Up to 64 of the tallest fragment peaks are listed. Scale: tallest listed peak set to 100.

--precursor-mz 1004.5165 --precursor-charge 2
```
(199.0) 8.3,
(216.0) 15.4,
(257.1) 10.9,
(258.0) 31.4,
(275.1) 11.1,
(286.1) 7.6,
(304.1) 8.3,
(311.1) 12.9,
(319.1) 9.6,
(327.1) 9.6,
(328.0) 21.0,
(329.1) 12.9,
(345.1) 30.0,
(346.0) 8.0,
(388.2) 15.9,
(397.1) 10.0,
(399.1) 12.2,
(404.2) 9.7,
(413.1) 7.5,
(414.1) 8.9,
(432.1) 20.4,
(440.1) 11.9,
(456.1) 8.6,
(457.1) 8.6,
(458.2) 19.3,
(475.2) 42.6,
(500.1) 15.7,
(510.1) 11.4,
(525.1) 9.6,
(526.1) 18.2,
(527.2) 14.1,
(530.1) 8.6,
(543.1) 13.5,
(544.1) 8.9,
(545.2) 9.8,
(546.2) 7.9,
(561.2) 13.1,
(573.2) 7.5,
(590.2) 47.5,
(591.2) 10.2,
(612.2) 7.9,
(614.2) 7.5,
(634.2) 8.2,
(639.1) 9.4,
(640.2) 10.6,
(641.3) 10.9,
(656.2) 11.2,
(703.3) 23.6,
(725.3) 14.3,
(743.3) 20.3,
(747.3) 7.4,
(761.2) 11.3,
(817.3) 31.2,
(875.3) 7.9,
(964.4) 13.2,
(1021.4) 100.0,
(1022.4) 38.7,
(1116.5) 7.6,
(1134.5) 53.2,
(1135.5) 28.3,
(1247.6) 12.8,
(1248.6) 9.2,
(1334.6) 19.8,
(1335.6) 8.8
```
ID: LSQESESLIGFNIDSLQK (0.99)
Molecular formula: C87H142N22O32
Calculated mass: 2007.0161 Da
Mass error: +1.2 ppm
From protein: Sulfotransferase (Tery_1481, Q115Q4)
Residues: 31-48
Neutral mass: 2007.018 Da
Order taken from the database: L1-Q3, E4-S5, Q17-K18
Peak labels:
  275.1 y2
  388.2 y3
  475.2 y4
  590.2 y5
  703.3 y6
  817.3 y7
  964.4 y8
  1021.4 y9
  1134.5 y10
  1247.6 y11
  1334.6 y12
  329.1 b3
  545.2 b5
  761.2 b7
  257.1 y2-H2O
  258.0 y2-NH3
  573.2 y5-NH3
  1116.5 y10-H2O
  311.1 b3-H2O
  440.1 b4-H2O
  656.2 b6-H2O
  743.3 b7-H2O
  458.2 b4 or y4-NH3
  591.2 y5 iso1
  1022.4 y9 iso1
  1135.5 y10 iso1
  1248.6 y11 iso1
  1335.6 y12 iso1

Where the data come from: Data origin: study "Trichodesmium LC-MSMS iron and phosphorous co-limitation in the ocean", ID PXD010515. Species sampled: Trichodesmium erythraeum IMS101. Conditions of this sample: strain: IMS101. Digestion enzyme: trypsin. The data come from Orbitrap Fusion. Fragment masses are of low resolution, good to about 0.5 m/z.